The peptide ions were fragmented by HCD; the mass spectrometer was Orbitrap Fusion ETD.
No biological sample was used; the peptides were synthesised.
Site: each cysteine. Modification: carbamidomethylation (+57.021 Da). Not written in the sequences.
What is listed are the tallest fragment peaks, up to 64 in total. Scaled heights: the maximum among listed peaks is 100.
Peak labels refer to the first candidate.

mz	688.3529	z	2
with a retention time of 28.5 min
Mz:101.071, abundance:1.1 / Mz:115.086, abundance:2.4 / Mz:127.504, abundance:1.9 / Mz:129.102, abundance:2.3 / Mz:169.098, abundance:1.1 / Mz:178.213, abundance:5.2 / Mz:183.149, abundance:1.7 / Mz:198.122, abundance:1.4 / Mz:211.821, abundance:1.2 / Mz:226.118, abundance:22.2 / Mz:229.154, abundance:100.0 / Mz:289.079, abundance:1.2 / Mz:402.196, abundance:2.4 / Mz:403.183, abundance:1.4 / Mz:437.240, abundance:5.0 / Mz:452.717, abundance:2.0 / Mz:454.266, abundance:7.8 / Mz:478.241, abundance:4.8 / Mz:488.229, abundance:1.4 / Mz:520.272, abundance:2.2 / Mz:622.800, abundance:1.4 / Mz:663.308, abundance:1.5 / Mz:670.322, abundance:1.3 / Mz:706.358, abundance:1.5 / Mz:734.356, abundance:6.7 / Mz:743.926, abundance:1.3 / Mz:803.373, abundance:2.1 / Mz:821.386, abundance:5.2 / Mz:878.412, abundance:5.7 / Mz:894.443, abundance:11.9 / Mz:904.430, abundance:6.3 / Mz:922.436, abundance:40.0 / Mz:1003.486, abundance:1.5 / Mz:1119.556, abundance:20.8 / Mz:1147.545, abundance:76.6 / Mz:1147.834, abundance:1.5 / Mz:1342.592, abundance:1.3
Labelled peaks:
- 229.154: y(2)
- 454.266: y(4)
- 478.241: b(4)
- 734.356: b(8)
- 821.386: b(9)
- 922.436: b(10)
- 1147.545: b(12)
- 622.800: b(13)^2
- 437.240: y(4)-NH3
- 803.373: b(9)-H2O
- 402.196: b(9)-H2O^2
- 904.430: b(10)-H2O
- 452.717: b(10)-H2O^2
- 706.358: a(8)
- 894.443: a(10)
- 1119.556: a(12)
- 198.122: int. PQ-CO
- 226.118: int. PQ
- 101.071: immonium Q
Peptide call: SRFSGAGASTPQPL (firm)
Modifications: none | Precursor mass error: +1.5 ppm | Share of listed intensity explained: 90% | Measured neutral mass: 1374.691 Da | Peptide ends: one end was not made by the enzyme | Residues the ladder does not order: S1-S4, G5-A8, P11-Q12